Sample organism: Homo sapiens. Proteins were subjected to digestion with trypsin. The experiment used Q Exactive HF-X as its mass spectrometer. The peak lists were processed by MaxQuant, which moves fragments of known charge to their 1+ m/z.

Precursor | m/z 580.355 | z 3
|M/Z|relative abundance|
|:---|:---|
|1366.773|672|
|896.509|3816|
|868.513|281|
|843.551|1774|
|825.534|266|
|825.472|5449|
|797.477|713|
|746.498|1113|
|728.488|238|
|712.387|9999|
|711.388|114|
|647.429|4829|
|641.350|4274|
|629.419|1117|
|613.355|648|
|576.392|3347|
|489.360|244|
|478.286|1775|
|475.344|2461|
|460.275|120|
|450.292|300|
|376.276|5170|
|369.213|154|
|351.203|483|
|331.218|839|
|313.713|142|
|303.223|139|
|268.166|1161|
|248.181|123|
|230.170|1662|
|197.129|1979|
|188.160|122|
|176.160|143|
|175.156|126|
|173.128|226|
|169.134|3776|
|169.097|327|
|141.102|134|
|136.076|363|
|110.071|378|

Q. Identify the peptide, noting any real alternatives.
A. (tmt)-TFYALAPVATVK(tmt) [secure]

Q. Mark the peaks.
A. 136.076 Imm-Y | 141.102 internal AP-CO | 169.097 internal AP | 169.134 internal PV-CO | 197.129 internal PV | 230.170 intact tag | 268.166 internal APV | 303.223 a1 | 331.218 b1 | 369.213 internal PVAT | 376.276 y1 | 450.292 a2 | 460.275 b2-H2O | 475.344 y2 | 478.286 b2 | 576.392 y3 | 613.355 a3 | 629.419 y4-H2O | 641.350 b3 | 647.429 y4 | 712.387 b4 | 728.488 y5-H2O | 746.498 y5 | 797.477 a5 | 825.472 b5 | 825.534 y6-H2O | 843.551 y6 | 868.513 a6 | 896.509 b6

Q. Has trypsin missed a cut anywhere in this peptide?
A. There are none.

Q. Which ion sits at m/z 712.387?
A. The peak at m/z 712.387 comes from b4, that is, the first 4 residues (TFYA), charge 1+.

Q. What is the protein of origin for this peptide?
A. Gastric triacylglycerol lipase (LIPF, P07098), residues 194 to 205.